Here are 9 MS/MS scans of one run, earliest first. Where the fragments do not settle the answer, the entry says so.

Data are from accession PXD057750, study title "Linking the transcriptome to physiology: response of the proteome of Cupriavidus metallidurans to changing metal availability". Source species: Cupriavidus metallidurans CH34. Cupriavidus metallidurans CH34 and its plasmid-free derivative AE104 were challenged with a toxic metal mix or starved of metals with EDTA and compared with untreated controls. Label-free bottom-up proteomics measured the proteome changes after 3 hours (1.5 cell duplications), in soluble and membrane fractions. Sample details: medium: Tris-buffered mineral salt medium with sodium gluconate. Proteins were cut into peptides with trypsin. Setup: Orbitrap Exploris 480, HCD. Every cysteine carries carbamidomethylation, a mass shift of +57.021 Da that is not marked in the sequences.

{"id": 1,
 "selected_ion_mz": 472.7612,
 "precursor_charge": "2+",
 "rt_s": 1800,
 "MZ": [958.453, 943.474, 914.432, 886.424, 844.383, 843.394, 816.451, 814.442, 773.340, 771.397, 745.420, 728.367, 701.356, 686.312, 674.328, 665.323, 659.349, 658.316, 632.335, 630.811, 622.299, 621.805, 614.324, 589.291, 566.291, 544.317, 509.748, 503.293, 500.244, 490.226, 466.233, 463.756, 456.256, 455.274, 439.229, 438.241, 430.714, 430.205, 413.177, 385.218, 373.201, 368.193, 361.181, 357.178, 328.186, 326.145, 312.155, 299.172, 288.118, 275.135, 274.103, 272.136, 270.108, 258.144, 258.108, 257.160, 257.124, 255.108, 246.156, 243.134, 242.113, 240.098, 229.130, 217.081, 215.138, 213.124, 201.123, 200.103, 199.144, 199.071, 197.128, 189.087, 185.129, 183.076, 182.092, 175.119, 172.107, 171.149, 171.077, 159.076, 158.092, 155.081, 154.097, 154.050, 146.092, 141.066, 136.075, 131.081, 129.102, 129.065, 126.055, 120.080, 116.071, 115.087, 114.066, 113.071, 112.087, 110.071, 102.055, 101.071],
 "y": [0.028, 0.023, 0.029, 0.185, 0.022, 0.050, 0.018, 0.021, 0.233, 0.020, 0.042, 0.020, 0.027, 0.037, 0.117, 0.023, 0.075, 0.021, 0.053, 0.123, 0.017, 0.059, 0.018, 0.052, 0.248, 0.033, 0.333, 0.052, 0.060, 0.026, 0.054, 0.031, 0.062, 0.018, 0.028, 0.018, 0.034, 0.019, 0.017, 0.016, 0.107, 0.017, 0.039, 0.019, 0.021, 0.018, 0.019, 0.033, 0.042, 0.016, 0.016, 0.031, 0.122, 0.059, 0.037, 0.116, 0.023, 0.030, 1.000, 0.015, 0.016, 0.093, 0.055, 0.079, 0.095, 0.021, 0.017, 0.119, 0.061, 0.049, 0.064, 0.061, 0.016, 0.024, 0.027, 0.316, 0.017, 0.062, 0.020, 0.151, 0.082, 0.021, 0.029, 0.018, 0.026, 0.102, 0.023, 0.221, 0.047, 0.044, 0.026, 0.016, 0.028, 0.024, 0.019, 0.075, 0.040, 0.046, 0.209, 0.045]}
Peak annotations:
y1: 175.12
y4: 503.29
y5: 632.34
y6: 745.42
y7: 816.45
b2: 200.10
y1-NH3: 158.09
y5-H2O: 614.32
b2-H2O: 182.09
b2-NH3: 183.08
a1: 101.07
a2: 172.11
p-H2O^2+: 463.76
immonium E: 102.06
immonium R-NH3: 112.09
Peptide: QALESQLR
Match confidence: 90%
Calculated monoisotopic mass: 943.5087 Da; Backbone bonds with an ion: 5 of 7
Probable co-eluting peptide: ASEISADRVEDAR/3 at m/z 473.57, with b2 159.08, y2 246.16, b3 288.12, y3 361.18, y4 490.23, y5 589.29

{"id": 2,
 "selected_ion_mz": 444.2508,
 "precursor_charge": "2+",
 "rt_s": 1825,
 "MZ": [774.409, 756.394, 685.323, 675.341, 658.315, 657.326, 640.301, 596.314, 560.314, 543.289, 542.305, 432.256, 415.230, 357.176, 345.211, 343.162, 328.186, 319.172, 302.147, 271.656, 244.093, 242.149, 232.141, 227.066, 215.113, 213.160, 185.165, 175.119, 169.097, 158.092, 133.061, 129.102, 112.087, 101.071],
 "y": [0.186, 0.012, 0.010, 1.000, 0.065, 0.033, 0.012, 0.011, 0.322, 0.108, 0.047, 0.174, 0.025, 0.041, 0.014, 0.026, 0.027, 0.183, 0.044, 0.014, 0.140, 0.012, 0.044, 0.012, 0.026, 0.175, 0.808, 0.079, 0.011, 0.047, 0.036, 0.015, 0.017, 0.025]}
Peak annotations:
y1: 175.12
y2: 232.14
y3: 319.17
y4: 432.26
y5: 560.31
y6: 675.34
y7: 774.41
b2: 213.16
b3: 328.19
y1-NH3: 158.09
y2-NH3: 215.11
y3-NH3: 302.15
y4-NH3: 415.23
y5-H2O: 542.31
y5-NH3: 543.29
y5-H2O^2+: 271.66
y6-H2O: 657.33
y6-NH3: 658.32
y7-H2O: 756.39
a2: 185.17
QL internal: 242.15
DQ internal: 244.09
VDQ internal: 343.16
DQL internal: 357.18
immonium Q: 101.07
immonium R-NH3: 112.09
Peptide: LVDQLSGR
Match confidence: 99%
Calculated monoisotopic mass: 886.4872 Da; Backbone bonds with an ion: 7 of 7

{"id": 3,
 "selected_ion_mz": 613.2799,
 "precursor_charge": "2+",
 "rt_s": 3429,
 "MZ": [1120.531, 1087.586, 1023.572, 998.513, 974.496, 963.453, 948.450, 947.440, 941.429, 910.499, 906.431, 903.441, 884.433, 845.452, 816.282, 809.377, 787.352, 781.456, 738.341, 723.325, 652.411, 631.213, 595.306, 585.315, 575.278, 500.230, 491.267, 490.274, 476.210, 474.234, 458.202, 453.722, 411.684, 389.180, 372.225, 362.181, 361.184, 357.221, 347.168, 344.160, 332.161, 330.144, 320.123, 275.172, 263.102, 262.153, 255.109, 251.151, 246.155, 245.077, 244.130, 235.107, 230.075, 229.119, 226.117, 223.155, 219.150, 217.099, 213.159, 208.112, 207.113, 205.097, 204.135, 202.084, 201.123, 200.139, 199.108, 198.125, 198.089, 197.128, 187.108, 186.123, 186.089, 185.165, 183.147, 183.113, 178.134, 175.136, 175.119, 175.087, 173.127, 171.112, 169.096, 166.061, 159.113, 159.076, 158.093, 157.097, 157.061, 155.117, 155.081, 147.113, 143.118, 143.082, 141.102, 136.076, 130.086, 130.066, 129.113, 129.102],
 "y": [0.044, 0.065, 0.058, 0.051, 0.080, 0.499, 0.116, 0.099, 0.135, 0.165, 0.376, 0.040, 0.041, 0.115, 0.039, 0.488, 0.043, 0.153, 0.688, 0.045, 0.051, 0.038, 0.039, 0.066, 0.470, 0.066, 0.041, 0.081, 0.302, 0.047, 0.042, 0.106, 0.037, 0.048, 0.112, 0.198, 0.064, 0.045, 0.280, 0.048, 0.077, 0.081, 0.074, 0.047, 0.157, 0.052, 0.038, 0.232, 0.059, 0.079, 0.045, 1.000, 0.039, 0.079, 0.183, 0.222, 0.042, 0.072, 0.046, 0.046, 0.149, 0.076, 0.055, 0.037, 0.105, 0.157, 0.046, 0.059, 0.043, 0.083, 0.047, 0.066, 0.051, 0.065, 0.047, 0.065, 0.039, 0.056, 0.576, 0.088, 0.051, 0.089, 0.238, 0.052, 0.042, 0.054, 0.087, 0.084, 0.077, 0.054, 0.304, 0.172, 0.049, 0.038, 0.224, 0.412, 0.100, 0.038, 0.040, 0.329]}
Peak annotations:
y1: 175.12
y3: 347.17
y4: 476.21
y5: 575.28
y6: 738.34
y7: 809.38
y8: 906.43
y8^2+: 453.72
y9: 963.45
b2: 263.10
b3: 320.12
y1-NH3: 158.09
y3-NH3: 330.14
y4-H2O: 458.20
a2: 235.11
PA-CO internal: 141.10
GP internal: 155.08
PA internal: 169.10
VE-CO internal: 201.12
FG internal: 205.10
GPA internal: 226.12
VE internal: 229.12
PAY internal: 332.16
GPAY internal: 389.18
immonium R: 129.11
immonium Y: 136.08
Peptide: DFGPAYVEGDR
Match confidence: 99%
Calculated monoisotopic mass: 1224.5411 Da; Backbone bonds with an ion: 8 of 10

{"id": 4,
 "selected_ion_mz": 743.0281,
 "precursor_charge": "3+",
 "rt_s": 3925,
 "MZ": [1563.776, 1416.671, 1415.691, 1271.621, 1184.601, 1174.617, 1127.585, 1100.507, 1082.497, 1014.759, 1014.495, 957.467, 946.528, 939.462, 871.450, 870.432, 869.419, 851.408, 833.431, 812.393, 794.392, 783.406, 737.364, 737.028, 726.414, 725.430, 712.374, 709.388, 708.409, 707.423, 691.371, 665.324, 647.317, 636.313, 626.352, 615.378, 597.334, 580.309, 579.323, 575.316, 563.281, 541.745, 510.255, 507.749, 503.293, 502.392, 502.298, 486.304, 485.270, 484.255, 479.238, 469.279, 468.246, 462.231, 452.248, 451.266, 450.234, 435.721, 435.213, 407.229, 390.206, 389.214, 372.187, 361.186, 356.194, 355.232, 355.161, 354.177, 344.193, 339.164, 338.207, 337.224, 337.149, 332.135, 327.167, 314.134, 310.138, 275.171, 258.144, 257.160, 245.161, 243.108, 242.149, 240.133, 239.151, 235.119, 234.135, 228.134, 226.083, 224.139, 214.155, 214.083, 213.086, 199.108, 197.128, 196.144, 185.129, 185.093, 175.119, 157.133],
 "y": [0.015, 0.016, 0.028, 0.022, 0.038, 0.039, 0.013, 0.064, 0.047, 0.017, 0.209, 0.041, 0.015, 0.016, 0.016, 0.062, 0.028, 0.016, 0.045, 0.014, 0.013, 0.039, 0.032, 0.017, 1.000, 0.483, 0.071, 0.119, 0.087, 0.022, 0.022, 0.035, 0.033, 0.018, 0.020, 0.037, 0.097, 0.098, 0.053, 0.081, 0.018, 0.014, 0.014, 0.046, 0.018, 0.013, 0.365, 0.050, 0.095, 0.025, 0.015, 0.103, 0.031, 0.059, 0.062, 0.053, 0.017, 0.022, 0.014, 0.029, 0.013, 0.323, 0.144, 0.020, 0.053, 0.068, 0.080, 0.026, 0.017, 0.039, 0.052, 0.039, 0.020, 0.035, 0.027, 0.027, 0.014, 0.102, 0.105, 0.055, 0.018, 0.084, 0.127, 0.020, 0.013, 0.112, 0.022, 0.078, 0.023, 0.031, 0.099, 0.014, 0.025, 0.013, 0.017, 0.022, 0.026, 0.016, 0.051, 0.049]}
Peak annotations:
y1: 175.12
y3: 361.19
y4: 462.23
y5: 575.32
y6: 712.37
y7: 783.41
y8: 870.43
y8^2+: 435.72
y9: 957.47
y9^2+: 479.24
y10: 1014.50
y10^2+: 507.75
y11: 1127.59
y12: 1184.60
y13: 1271.62
y13^2+: 636.31
y15: 1415.69
y19^2+: 939.46
b2: 235.12
b6: 665.32
b7: 812.39
b8: 869.42
b8^2+: 435.21
b11: 1100.51
b3-H2O: 332.14
b6-H2O: 647.32
b7-H2O: 794.39
b8-H2O: 851.41
b11-H2O: 1082.50
b11-H2O^2+: 541.75
p-H2O^3+: 737.03
p-NH3^3+: 737.36
GIG internal: 228.13
SGI-H2O internal: 240.13
SGI internal: 258.14
PDT internal: 314.13
Peptide: HPDTLTFGSSGIGSSAHLTGER
Match confidence: 99%
Calculated monoisotopic mass: 2226.0665 Da; Backbone bonds with an ion: 17 of 21

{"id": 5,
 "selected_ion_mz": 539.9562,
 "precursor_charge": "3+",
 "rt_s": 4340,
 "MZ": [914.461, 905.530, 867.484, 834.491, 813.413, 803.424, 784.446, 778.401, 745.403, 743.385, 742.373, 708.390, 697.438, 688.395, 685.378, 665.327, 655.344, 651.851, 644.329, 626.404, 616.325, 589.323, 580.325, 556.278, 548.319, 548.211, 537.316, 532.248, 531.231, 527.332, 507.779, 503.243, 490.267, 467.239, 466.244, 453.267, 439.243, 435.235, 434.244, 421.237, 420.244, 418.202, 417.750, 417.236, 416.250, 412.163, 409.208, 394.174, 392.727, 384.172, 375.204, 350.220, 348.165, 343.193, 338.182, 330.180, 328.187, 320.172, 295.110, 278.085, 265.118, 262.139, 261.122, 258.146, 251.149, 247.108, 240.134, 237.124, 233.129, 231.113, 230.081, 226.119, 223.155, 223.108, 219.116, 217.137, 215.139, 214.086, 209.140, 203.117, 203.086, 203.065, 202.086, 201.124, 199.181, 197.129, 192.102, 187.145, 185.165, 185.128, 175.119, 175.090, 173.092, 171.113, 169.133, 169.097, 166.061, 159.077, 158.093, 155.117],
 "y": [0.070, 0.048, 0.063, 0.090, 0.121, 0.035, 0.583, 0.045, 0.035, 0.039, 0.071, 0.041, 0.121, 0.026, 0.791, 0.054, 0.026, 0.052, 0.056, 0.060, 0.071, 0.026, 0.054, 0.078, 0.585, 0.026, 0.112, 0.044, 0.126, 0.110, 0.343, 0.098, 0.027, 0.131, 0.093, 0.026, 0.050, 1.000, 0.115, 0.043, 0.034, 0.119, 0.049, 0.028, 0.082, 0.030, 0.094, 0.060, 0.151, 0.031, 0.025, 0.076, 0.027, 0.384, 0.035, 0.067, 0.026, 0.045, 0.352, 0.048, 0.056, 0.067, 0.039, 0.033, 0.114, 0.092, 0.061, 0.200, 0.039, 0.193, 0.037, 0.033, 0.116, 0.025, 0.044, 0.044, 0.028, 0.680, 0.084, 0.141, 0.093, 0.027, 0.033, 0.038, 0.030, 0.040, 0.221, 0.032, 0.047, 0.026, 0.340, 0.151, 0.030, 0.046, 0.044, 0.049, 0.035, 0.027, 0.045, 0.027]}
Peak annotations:
y1: 175.12
y5: 527.33
y6: 626.40
y7: 697.44
y8: 834.49
y8^2+: 417.75
y9: 905.53
y9^2+: 453.27
y11^2+: 537.32
y14^2+: 651.85
y15^2+: 708.39
b2: 203.09
y1-NH3: 158.09
a2: 175.09
Peptide: AMLGGDPAAHAVPAALR
Match confidence: 90%
Calculated monoisotopic mass: 1616.8457 Da; Backbone bonds with an ion: 9 of 16
Probable co-eluting peptide: YTASVFFDK/2 at m/z 539.27, with y2 262.14, b2 265.12, y3 409.21, y4 556.28, y5 655.34, y6 742.37, y7 813.41, y8 914.46

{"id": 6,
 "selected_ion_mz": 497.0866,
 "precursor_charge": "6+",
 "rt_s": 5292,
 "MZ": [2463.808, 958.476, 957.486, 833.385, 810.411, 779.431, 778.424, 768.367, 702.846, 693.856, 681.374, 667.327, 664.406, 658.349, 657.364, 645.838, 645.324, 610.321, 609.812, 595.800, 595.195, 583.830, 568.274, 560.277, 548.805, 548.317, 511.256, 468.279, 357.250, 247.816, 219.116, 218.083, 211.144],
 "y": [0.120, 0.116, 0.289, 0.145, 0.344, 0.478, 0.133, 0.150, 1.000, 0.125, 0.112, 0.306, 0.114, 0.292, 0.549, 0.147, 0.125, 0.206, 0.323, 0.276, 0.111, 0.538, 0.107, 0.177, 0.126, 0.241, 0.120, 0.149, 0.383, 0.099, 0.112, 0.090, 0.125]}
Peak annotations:
y3: 357.25
y10^2+: 548.32
y11^2+: 583.83
y12^2+: 657.36
b10^2+: 560.28
b11^2+: 595.80
b13^2+: 702.85
b14^2+: 768.37
y4-H2O: 468.28
PL internal: 211.14
Peptide: ADGEDKRHPLAVDMEFAARPDGLEPLK
Match confidence: 90%
Calculated monoisotopic mass: 2976.4764 Da; Backbone bonds with an ion: 8 of 26

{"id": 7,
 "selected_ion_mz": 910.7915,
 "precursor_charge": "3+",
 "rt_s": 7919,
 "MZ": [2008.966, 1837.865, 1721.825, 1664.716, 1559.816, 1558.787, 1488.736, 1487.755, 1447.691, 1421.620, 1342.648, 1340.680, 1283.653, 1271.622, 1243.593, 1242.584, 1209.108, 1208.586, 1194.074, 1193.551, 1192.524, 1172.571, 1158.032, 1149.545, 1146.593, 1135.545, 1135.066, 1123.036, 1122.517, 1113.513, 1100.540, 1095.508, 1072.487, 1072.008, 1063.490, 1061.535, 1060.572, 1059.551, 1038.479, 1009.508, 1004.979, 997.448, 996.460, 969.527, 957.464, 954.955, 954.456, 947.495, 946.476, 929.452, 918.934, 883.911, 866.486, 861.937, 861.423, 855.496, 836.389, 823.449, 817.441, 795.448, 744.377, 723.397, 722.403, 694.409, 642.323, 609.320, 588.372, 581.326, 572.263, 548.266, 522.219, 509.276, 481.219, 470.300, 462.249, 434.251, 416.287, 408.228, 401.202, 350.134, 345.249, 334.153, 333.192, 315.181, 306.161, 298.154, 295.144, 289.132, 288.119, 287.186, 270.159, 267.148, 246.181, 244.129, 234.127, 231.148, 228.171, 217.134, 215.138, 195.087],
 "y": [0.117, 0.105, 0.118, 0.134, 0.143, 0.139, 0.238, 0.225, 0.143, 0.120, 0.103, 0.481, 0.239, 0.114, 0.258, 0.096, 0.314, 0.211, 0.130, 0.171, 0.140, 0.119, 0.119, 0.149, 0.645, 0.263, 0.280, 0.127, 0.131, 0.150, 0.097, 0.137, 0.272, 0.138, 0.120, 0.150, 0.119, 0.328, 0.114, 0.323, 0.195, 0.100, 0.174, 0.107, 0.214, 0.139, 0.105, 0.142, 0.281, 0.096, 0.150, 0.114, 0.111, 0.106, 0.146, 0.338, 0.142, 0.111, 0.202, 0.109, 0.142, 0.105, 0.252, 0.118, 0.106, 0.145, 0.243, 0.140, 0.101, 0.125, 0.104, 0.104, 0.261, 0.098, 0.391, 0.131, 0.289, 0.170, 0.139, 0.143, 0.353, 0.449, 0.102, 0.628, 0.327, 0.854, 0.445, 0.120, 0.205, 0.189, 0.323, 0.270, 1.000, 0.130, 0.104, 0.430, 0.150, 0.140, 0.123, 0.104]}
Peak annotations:
y2: 246.18
y3: 345.25
y4: 416.29
y6: 588.37
y8: 817.44
y9: 946.48
y10: 1059.55
y11: 1146.59
y12: 1283.65
y12^2+: 642.32
y13: 1340.68
y14: 1487.76
y14^2+: 744.38
y15: 1558.79
y16: 1721.83
y16^2+: 861.42
y17^2+: 918.93
y18^2+: 954.46
y19: 2008.97
y19^2+: 1004.98
y20^2+: 1061.54
y21^2+: 1135.07
y22^2+: 1208.59
b2: 315.18
b3: 462.25
b4: 609.32
b5: 722.40
b6: 823.45
b8: 1009.51
b9: 1172.57
b10: 1243.59
b12: 1447.69
b14^2+: 836.39
b16^2+: 957.46
b18^2+: 1072.01
b19^2+: 1122.52
b20^2+: 1158.03
b21^2+: 1193.55
y2-H2O: 228.17
y5-NH3: 470.30
y9-NH3: 929.45
y19-NH3^2+: 996.46
b2-NH3: 298.15
b18-NH3^2+: 1063.49
b19-H2O^2+: 1113.51
b20-NH3^2+: 1149.55
a2: 287.19
a3: 434.25
a5: 694.41
a6: 795.45
GH internal: 195.09
LT internal: 215.14
TAA internal: 244.13
FF-CO internal: 267.15
TAD internal: 288.12
FF internal: 295.14
WF-CO internal: 306.16
WF internal: 334.15
ADY internal: 350.13
LTAD internal: 401.20
FFL internal: 408.23
WFF internal: 481.22
FFLT internal: 509.28
y18^2+ isotope: 954.96
Peptide: KWFFLTADYAFGHSLENDTAAVVK
Match confidence: 99%
Calculated monoisotopic mass: 2729.3490 Da; Backbone bonds with an ion: 20 of 23

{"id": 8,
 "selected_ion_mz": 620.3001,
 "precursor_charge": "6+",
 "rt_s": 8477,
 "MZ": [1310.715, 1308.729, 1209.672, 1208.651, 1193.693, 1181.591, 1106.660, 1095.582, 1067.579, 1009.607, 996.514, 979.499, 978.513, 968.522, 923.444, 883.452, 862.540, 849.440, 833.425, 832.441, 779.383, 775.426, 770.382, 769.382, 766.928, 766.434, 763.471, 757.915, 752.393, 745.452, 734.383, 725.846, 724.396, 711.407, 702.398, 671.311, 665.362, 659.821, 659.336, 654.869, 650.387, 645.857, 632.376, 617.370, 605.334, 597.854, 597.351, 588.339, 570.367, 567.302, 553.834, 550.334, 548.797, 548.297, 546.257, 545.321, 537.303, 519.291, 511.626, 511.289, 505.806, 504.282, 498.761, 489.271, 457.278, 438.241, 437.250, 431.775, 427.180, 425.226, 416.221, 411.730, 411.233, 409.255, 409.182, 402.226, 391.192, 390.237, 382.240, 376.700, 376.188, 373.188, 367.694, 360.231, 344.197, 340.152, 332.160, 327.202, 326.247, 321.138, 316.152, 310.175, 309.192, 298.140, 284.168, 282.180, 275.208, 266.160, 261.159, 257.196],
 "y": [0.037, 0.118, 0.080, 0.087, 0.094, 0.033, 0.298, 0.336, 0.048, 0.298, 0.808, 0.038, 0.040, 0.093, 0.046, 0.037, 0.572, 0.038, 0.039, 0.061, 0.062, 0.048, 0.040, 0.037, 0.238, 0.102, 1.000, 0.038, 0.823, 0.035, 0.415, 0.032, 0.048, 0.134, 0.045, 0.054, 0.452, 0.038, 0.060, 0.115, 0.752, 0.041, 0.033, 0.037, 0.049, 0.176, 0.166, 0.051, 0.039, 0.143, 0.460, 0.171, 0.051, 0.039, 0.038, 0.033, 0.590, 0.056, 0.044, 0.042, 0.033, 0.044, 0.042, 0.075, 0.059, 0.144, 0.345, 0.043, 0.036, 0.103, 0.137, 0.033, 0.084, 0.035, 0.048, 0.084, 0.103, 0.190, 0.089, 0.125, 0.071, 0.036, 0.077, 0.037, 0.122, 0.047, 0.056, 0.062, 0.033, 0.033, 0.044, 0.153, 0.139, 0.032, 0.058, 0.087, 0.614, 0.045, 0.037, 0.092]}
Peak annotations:
y2: 284.17
y4: 567.30
y6: 779.38
b3: 373.19
y2-H2O: 266.16
b6-NH3^2+: 340.15
Peptide: IMQHDAVEVAAHM(ox)LTENSLDGVHIYFPDPWHK
Match confidence: 40%
Also possible: IM(ox)QHDAVEVAAHMLTENSLDGVHIYFPDPWHK 20%
The fragments leave the site open.

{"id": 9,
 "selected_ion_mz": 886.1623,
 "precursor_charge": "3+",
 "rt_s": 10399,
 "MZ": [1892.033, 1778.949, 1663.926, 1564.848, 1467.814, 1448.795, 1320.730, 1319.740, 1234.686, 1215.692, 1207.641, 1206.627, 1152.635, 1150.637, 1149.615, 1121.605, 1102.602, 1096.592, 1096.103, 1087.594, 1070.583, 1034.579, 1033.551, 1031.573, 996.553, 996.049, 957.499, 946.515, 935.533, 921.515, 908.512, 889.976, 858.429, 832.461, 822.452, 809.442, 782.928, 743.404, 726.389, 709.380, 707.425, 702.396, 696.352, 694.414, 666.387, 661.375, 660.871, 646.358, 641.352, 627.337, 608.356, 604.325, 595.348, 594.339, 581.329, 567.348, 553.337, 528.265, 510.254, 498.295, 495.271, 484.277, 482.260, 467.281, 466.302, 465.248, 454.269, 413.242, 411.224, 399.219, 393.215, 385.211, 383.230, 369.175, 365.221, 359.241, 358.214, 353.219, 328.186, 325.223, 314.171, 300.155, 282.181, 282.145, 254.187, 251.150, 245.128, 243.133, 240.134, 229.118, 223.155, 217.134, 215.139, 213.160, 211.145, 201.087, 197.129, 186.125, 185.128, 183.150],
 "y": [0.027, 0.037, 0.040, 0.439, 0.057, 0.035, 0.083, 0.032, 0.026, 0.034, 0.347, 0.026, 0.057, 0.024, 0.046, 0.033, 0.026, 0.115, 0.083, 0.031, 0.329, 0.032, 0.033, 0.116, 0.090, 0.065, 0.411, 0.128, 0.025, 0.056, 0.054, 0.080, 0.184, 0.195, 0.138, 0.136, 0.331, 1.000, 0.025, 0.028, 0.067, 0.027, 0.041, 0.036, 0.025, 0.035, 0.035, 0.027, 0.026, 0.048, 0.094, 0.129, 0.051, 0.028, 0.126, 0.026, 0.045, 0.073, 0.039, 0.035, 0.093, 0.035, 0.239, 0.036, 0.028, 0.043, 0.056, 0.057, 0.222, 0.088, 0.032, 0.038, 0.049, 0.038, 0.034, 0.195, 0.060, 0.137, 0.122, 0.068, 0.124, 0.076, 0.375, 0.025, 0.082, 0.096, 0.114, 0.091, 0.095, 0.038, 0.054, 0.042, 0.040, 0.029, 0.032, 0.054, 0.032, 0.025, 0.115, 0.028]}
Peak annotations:
y3: 359.24
y6: 646.36
y7: 743.40
y8: 858.43
y9: 957.50
y10: 1070.58
y11: 1207.64
y11^2+: 604.33
y12: 1320.73
y12^2+: 660.87
y13: 1467.81
y14: 1564.85
y14^2+: 782.93
y15: 1663.93
y15^2+: 832.46
y16: 1778.95
y16^2+: 889.98
y17: 1892.03
y17^2+: 946.52
y18^2+: 996.05
y19^2+: 1031.57
y20^2+: 1096.10
y21^2+: 1152.64
b2: 185.13
b3: 282.18
b4: 353.22
b5: 466.30
b6: 595.35
b7: 666.39
b22^2+: 1149.62
a3: 254.19
a4: 325.22
a6: 567.35
VP internal: 197.13
EA internal: 201.09
VL internal: 213.16
IE-CO internal: 215.14
PF-CO internal: 217.13
LH-CO internal: 223.16
LD internal: 229.12
APA internal: 240.13
IE internal: 243.13
PF internal: 245.13
LH internal: 251.15
EAV-H2O internal: 282.15
EAV internal: 300.16
AIE internal: 314.17
VLD internal: 328.19
PFL internal: 358.21
AIEA internal: 385.21
PAIE internal: 411.22
IEAV internal: 413.24
HIVD internal: 465.25
PAIEA internal: 482.26
PFLH internal: 495.27
PAIEAV internal: 581.33
PFLHI internal: 608.36
PFLHIV internal: 707.43
y12^2+ isotope: 661.38
y18^2+ isotope: 996.55
Peptide: LAPAIEAVLDVPFLHIVDPTADALR
Match confidence: 99%
Calculated monoisotopic mass: 2655.4636 Da; Backbone bonds with an ion: 19 of 24